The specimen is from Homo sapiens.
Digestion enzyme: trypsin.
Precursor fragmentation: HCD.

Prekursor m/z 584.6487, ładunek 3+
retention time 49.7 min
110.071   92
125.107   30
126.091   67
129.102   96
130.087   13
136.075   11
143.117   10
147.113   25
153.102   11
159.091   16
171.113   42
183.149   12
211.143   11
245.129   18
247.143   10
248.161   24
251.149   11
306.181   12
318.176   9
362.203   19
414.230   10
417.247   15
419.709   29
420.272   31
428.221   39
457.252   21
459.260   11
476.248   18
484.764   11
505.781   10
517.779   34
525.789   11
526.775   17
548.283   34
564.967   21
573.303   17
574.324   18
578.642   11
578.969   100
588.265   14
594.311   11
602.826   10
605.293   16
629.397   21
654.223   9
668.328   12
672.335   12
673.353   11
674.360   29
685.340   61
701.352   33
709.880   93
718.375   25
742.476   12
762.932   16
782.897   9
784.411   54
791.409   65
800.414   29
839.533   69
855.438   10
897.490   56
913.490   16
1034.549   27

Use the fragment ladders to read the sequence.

The precursor m/z of 584.6487 at charge 3+ translates to a neutral mass of 1750.924 Da.

y ions read from the C-terminal end; the starting point is water plus a proton (19.018):
y1 147.113: +128.095 = K
y2 248.161: +101.048 = T
y3 362.203: +114.042 = N
y4 548.283: +186.080 = W
y5 685.340: +137.057 = H
y6 784.411: +99.071 = V
y7 897.490: +113.079 = L/I
y8 1034.549: +137.059 = H
MH+ exceeds the last y ion by 717.38, corresponding to an unassigned stretch

b ions: N-terminus first, starting mass one proton (1.007):
b 171.113: +170.106 = perhaps A + V, or G + L/I (order unknown)
b 476.248: +305.135 = an unassigned stretch
b 605.293: +129.045 = E
b 718.375: +113.082 = L/I
b 855.438: +137.063 = H

Partial sequence: <gap 170.106><gap 305.135>ELHLVHWNTK. Leu and Ile weigh the same, so both are written L.

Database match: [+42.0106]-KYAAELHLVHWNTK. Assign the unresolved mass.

170.106: [+42.0106]-K, 170.106 by calculation
305.135: YAA, 305.138 by calculation
The whole peptide comes to 1750.915 Da, against 1750.924 measured.

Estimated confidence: firm, 99%
Ion assignments: 110.071 is H immonium, 129.102 is y1-H2O, 130.087 is y1-NH3, 136.075 is Y immonium, 143.117 is a1, 147.113 is y1, 159.091 is W immonium, 171.113 is b1, 248.161 is y2, 251.149 is internal LH, 306.181 is a2, 362.203 is y3, 419.709 is b7-NH3^2, 428.221 is b7^2, 476.248 is b4, 484.764 is b8^2, 517.779 is y8^2, 525.789 is b9-NH3^2, 548.283 is y4, 574.324 is y9^2, 578.642 is precursor-H2O^3, 578.969 is precursor-NH3^3, 588.265 is b5-NH3, 594.311 is b10-NH3^2, 602.826 is b10^2, 605.293 is b5, 674.360 is y11^2, 685.340 is y5, 701.352 is b6-NH3, 709.880 is y12^2, 718.375 is b6, 782.897 is y13-NH3^2, 784.411 is y6, 791.409 is y13^2, 855.438 is b7, 897.490 is y7, 1034.549 is y8